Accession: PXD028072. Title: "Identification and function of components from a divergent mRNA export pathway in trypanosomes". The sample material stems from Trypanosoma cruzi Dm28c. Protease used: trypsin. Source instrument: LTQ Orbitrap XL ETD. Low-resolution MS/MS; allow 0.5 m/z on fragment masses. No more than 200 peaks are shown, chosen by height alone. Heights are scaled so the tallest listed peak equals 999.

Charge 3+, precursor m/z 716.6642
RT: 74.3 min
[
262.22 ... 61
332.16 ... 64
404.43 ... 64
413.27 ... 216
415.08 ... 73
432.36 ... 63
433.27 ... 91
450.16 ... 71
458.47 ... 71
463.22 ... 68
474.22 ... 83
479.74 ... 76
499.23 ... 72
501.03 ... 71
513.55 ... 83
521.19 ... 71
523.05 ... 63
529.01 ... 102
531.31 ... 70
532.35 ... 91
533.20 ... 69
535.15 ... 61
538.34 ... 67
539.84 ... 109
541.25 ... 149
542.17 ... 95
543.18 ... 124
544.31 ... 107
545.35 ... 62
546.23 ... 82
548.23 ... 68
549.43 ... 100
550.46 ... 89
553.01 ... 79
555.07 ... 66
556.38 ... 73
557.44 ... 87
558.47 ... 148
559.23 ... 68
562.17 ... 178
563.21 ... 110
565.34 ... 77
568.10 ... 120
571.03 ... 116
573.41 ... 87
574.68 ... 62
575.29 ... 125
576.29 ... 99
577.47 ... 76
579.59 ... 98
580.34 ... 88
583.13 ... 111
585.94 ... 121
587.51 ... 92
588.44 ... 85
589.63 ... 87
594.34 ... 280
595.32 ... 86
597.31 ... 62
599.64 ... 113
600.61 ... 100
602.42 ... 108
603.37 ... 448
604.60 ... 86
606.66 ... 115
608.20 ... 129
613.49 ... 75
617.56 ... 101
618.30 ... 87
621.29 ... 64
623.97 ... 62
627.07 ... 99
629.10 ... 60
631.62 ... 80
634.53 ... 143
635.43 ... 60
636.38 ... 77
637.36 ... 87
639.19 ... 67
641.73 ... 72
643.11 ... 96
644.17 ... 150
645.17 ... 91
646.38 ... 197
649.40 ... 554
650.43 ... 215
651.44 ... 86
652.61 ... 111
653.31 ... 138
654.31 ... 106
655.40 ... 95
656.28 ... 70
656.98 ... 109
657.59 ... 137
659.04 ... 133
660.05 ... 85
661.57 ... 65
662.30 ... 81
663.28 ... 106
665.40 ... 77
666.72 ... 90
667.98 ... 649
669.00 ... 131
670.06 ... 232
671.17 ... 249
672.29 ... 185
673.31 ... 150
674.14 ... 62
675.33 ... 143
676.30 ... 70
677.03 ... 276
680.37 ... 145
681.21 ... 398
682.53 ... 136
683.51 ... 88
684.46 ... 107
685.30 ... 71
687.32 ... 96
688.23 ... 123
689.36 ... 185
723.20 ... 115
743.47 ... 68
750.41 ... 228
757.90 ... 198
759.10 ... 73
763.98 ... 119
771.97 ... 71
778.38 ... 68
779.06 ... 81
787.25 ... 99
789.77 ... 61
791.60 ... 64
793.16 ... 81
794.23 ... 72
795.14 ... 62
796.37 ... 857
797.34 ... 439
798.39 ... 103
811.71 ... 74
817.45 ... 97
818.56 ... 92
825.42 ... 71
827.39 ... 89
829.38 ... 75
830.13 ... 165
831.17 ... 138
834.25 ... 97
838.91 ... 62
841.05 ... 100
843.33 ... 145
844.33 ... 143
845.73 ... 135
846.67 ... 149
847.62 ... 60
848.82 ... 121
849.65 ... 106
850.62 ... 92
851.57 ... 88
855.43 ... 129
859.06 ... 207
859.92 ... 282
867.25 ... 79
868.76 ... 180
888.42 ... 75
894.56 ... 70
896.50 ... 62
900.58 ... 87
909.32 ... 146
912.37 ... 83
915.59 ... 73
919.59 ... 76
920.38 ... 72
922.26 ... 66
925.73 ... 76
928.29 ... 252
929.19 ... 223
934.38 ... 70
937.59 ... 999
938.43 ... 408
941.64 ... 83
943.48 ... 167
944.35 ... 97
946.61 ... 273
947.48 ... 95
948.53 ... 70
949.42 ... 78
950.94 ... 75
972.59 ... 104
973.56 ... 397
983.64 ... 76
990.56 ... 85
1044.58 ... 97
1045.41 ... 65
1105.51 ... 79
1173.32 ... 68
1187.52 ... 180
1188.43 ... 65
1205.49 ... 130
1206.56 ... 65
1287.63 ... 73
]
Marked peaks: 332.16: y4, 433.27: y5 +T, 562.17: y6 +E, 649.40: y7 +S, 796.37: y8 +F, 943.48: y9 +F, 1044.58: y10 +T, 653.31: y12²⁺ +FN, 946.61: y18²⁺, 413.27: b4, 843.33: b8, 990.56: b9 +F, 1205.49: b11 +NT, 603.37: b11²⁺, 677.03: b12²⁺ +F, 750.41: b13²⁺ +F, 937.59: b17²⁺, 825.42: b8-H2O, 667.98: b12-H2O²⁺, 650.43: y7+i, 797.34: y8+i, 944.35: y9+i, 1045.41: y10+i, 1206.56: b11+i
Interpretation: (+42.01)-TIGVEDDAFNTFFSETGAGK
Assignment confidence: 85%
Molecular formula: C95H138N22O35; Calculated monoisotopic mass: 2146.9695 Da; Mass error: +0.6 ppm; Share of listed intensity explained: 26%; Bonds covered: 12 of 19; Measured neutral mass: 2146.971 Da